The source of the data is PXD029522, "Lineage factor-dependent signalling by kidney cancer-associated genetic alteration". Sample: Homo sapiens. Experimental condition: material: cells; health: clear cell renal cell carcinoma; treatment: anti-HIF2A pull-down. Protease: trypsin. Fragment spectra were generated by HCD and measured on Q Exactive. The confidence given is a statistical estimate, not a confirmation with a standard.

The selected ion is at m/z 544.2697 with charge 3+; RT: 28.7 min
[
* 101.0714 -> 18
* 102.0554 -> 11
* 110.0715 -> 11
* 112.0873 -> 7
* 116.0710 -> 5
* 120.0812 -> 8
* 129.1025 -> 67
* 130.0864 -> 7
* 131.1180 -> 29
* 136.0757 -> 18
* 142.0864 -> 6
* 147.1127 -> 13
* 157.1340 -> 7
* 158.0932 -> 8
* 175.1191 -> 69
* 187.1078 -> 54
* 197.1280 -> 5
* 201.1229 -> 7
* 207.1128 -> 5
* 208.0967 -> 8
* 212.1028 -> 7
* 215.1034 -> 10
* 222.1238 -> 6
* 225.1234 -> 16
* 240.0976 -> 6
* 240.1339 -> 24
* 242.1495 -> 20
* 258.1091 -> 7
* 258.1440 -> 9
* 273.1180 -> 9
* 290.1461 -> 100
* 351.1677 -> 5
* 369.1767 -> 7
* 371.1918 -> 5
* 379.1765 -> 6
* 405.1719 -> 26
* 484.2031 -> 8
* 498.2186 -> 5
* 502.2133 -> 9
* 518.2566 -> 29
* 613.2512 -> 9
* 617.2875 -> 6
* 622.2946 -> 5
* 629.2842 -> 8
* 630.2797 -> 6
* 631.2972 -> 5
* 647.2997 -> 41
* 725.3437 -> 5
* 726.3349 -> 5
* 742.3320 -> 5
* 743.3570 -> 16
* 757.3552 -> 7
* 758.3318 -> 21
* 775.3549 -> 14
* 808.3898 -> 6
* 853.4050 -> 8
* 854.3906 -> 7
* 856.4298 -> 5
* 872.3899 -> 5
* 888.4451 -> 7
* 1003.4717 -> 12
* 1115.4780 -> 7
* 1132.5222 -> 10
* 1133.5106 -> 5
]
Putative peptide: LQEKEDLQELN[Deamidated]DR
How sure: 99%
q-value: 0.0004
From protein: Prelamin-A/C (LMNA, P02545)
Taxon: Homo sapiens
Neutral mass: 1629.787 Da
Stretches of unproven order: L1-Q2
Fragment matches: y1 +R = 175.1191, y2 +D = 290.1461, y3 +N[Deamidated] = 405.1719, y4 +L = 518.2566, y5 +E = 647.2997, y6 +Q = 775.3549, y7 +L = 888.4451, y8 +D = 1003.4717, y9 +E = 1132.5222, b2 +LQ = 242.1495, b3 +E = 371.1918, b6 +KED = 743.3570, y1-NH3 = 158.0932, y2-NH3 = 273.1180, y5-H2O = 629.2842, y5-NH3 = 630.2797, y6-H2O = 757.3552, y6-NH3 = 758.3318, y6-H2O²⁺ = 379.1765, y9-NH3 = 1115.4780, y10-NH3²⁺ = 622.2946, b2-NH3 = 225.1234, b6-H2O = 725.3437, b6-NH3 = 726.3349, internal QE-H2O = 240.0976, internal EK-H2O = 240.1339, internal QE = 258.1091, internal EK = 258.1440, internal EKED = 502.2133, imm(Q) = 101.0714, imm(E) = 102.0554, imm(R-NH3) = 112.0873